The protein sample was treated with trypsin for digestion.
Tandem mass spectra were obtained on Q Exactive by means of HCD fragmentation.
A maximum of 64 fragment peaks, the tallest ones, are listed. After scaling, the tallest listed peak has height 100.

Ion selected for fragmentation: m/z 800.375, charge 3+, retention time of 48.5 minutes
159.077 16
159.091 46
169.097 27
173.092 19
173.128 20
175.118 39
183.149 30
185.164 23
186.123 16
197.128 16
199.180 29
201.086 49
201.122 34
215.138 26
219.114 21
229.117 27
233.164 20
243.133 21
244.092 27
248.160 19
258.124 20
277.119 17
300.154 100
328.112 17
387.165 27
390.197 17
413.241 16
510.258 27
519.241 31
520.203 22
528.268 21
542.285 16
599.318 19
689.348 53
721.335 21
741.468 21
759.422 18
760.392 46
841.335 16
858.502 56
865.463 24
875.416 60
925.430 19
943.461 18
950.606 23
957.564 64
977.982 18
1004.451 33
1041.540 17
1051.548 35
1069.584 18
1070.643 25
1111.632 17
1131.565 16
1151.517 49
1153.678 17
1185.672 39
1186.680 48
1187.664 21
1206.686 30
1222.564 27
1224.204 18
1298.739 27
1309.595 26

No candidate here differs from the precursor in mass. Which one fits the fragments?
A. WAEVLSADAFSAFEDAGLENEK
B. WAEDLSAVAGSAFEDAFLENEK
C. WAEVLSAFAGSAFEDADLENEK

A

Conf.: 99%
Peaks accounted for:
* 159.091 = imm W
* 244.092 = internal DAG
* 258.124 = b2
* 300.154 = internal AEV
* 387.165 = b3
* 390.197 = y3
* 413.241 = internal AEVL
* 519.241 = y4
* 599.318 = b5
* 689.348 = y6
* 760.392 = y7
* 875.416 = y8
* 925.430 = b9-H2O
* 943.461 = b9
* 1004.451 = y9
* 1151.517 = y10
* 1222.564 = y11
* 1309.595 = y12